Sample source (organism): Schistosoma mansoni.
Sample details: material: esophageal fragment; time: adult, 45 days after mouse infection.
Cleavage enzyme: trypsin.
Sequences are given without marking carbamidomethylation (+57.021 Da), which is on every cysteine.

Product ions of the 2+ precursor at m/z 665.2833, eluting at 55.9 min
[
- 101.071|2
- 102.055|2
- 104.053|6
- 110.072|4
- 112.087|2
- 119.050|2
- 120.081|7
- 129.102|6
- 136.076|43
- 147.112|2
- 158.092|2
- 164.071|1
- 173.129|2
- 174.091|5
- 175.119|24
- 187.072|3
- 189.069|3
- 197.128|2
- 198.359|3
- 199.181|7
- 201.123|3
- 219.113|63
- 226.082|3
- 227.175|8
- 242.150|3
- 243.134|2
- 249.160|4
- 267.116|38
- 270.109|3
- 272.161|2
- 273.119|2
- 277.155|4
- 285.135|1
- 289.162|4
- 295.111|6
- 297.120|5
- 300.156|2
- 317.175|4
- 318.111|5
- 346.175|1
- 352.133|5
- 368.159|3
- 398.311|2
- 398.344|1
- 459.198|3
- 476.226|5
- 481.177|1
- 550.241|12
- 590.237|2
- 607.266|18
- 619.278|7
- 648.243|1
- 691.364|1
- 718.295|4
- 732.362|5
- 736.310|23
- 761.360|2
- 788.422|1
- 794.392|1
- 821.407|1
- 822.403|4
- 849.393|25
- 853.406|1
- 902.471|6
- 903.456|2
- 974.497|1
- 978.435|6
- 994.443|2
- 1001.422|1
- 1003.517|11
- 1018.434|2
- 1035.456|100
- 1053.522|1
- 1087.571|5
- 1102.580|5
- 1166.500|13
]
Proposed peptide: YMGEIEMWDR [firm]
Calculated mass: 1328.5529 Da; Precursor mass error: -0.7 ppm; Species: Schistosoma mansoni; Neutral mass: 1328.552 Da; Order not shown by the fragments: W8-D9
Marked peaks:
ion	m/z
y1	175.119
y3	476.226
y4	607.266
y5	736.310
y6	849.393
y7	978.435
y8	1035.456
y9	1166.500
b2	295.111
b3	352.133
b4	481.177
y1-NH3	158.092
y2-NH3	273.119
y3-NH3	459.198
y4-NH3	590.237
y5-H2O	718.295
y8-NH3	1018.434
a2	267.116
GE internal	187.072
MG internal	189.069
EI internal	243.134
GEI internal	300.156
MGE internal	318.111
immonium E	102.055
immonium M	104.053
immonium R-NH3	112.087
immonium Y	136.076